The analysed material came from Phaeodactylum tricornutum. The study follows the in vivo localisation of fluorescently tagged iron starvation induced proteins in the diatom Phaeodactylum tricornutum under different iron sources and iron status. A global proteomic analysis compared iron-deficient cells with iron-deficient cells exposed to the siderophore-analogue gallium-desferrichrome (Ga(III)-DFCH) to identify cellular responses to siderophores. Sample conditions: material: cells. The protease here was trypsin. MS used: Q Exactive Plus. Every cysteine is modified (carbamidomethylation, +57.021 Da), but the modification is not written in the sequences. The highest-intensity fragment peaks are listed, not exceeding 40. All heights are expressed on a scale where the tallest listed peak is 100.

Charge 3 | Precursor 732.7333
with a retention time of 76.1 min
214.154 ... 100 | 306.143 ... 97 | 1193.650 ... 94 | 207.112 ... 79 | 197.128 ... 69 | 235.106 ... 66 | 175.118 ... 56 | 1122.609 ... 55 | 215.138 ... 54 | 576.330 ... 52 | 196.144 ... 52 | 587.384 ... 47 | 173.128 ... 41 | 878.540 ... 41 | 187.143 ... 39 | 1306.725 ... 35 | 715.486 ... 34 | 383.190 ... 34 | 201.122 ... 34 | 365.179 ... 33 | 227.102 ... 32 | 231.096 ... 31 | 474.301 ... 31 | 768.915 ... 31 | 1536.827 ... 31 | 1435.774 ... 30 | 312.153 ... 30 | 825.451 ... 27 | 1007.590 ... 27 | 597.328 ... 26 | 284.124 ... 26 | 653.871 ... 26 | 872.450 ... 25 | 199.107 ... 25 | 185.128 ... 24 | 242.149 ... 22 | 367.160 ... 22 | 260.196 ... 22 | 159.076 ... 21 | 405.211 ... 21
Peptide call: QISAFLTEIADEYKITVVR
How sure: very strong
Modifications: none | Molecular formula: C100H162N24O31 | Precursor error: -2.6 ppm | Bond coverage: 13 of 18 | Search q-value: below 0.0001 | From protein: Gamma-coat protein (PTTT1_LOCUS44945, A0A8J9T4H5) | Protein positions: 390-408 | Organism: Phaeodactylum tricornutum | Measured neutral mass: 2195.178 Da | Order not shown by the fragments: Q1-I2, S3-F5, T16-V18
Assigned peaks: SA internal 159.076, IS-CO internal 173.128, y1 175.118, IA internal 185.128, LT-CO internal 187.143, LT-H2O internal 197.128, IS internal 201.122, a2 214.154, LT internal 215.138, TE internal 231.096, b2 242.149, SAF internal 306.143, b3-NH3 312.153, b4-NH3 383.190, y4 474.301, y5 587.384, y10++ 597.328, y11++ 653.871, y6 715.486, y13++ 768.915, y14++ 825.451, b8-H2O 872.450, y7 878.540, y8 1007.590, y9 1122.609, y10 1193.650, y11 1306.725, y12 1435.774, y13 1536.827